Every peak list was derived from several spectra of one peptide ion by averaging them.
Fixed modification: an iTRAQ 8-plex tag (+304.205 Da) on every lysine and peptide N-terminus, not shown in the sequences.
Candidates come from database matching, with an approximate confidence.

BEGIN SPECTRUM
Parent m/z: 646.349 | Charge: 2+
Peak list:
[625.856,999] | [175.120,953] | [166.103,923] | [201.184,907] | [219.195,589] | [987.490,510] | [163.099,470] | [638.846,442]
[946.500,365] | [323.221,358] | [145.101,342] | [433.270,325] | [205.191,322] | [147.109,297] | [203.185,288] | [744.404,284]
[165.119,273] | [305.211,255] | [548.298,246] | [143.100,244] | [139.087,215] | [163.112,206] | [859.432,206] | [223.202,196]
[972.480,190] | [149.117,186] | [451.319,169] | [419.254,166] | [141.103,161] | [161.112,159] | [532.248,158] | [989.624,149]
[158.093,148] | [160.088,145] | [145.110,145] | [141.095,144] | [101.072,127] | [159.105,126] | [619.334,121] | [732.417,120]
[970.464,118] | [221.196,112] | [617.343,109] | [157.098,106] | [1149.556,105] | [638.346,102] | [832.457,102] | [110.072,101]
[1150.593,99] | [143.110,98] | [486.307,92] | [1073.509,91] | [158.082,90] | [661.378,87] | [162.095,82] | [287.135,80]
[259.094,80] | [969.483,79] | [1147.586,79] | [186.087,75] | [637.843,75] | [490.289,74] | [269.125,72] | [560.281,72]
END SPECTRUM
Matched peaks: 175.120: y1; 560.281: y4; 744.404: y6; 859.432: y7; 433.270: b1; 548.298: b2; 661.378: b3; 732.417: b4; 158.093: y1-NH3; 287.135: y2-NH3; 637.843: prec-NH3 2+; 101.072: immonium Q; 305.211: cleaved tag; 638.346: prec-NH3 2+ M+1
Call: QN[Deamidated]LAQQER
Posterior probability: 99%
Modifications: deamidation on N2; Elemental formula: C46[13C]7H90N17[15N]O19; Intensity explained: 21%; Cleavages seen: 5 of 7; Protein match: Transketolase 1 (tktA, P27302)

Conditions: The specimen is from Escherichia coli. The technique used to fragment the peptides was HCD.